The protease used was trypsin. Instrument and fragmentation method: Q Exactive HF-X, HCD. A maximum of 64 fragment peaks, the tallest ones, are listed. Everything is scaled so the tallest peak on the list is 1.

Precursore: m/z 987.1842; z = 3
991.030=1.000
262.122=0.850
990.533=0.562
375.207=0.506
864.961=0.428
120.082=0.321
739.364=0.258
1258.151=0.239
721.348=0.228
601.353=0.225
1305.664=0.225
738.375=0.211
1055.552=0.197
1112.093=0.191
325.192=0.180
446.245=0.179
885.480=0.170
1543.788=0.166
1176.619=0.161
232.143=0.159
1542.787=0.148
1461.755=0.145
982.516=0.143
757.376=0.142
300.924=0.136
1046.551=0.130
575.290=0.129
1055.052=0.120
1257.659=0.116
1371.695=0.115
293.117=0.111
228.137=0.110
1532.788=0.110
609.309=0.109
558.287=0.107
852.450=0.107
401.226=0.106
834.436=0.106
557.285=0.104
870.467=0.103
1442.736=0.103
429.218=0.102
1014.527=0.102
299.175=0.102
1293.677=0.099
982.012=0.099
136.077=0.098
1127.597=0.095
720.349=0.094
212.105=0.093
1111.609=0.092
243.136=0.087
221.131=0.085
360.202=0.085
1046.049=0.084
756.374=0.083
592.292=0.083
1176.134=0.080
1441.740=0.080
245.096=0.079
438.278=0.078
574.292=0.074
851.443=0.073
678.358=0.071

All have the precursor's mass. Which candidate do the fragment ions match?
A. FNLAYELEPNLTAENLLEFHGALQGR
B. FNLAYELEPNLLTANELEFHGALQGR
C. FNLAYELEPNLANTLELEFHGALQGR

Answer B: FNLAYELEPNLLTANELEFHGALQGR.

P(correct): 99%
Peak labels: 120.082 is imm F, 136.077 is imm Y, 212.105 is internal PN, 228.137 is internal NL, 232.143 is y2, 243.136 is internal EL, 245.096 is b2-NH3, 262.122 is b2, 293.117 is internal YE, 299.175 is internal NLA, 325.192 is internal PNL, 360.202 is y3, 375.207 is b3, 429.218 is b4-NH3, 438.278 is internal PNLL, 446.245 is b4, 592.292 is b5-NH3, 601.353 is y6, 609.309 is b5, 720.349 is b6-H2O, 851.443 is b7, 885.480 is y8, 982.012 is y18-NH3^2+, 982.516 is y18-NH3^2+ M+1, 990.533 is y18^2+, 991.030 is y18^2+ M+1, 1014.527 is y9, 1046.049 is y19-H2O^2+, 1046.551 is y19-NH3^2+, 1055.052 is y19^2+, 1055.552 is y19^2+ M+1, 1111.609 is y20^2+, 1127.597 is y10, 1176.134 is y21^2+, 1257.659 is y22^2+, 1258.151 is y22^2+ M+1, 1441.740 is y13, 1442.736 is y13 M+1, 1542.787 is y14, 1543.788 is y14 M+1